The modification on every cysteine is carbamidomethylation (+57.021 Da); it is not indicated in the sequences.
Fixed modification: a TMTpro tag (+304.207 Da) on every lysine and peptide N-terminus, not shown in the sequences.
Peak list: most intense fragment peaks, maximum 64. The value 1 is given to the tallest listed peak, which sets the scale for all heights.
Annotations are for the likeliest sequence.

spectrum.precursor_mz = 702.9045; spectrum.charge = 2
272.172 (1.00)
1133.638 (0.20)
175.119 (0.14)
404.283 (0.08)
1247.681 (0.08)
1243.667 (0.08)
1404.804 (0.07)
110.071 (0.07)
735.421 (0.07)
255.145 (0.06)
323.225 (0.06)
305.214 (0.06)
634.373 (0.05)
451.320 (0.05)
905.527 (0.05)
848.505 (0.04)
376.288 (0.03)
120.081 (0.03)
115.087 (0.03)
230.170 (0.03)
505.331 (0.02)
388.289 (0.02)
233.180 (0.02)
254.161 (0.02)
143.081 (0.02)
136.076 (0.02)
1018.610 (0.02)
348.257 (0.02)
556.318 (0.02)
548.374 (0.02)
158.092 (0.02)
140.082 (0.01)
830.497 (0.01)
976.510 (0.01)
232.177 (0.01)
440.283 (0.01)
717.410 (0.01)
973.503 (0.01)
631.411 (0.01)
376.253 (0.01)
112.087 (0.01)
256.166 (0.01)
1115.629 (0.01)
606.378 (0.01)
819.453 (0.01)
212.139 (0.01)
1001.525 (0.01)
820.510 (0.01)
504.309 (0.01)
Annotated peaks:
  272.172 y2
  1133.638 b8
  175.119 y1
  404.283 b1
  1404.804 precursor
  735.421 b4
  255.145 y2-NH3
  305.214 cleaved tag
  634.373 b3
  905.527 b6
  848.505 b5
  376.288 a1
  505.331 b2
  254.161 y2-H2O
  1018.610 b7
  158.092 y1-NH3
  830.497 b5-H2O
  717.410 b4-H2O
  112.087 immonium R-NH3
  1115.629 b8-H2O
  606.378 a3
  1001.525 y9
  820.510 a5
Possible identities:
1. VTETLGLDPR (0.99)
Modified residues: only the fixed ones
Precursor mass error: -0.0 ppm
Matched intensity: 74%
Backbone bonds with an ion: 9 of 9
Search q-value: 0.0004
Observed mass: 1403.794 Da
Residues whose order the peaks leave open: none

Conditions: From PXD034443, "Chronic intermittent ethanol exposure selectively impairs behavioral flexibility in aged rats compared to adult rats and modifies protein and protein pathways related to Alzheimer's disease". Sample origin: Rattus norvegicus. Conditions of this sample: material: hippocampus; time: aged (70 weeks old at start); tmt mix: ethanol gavage and water gavage rats; fraction: 24. The protein sample was treated with trypsin for digestion. The mass spectrometer used for acquisition was Q Exactive HF.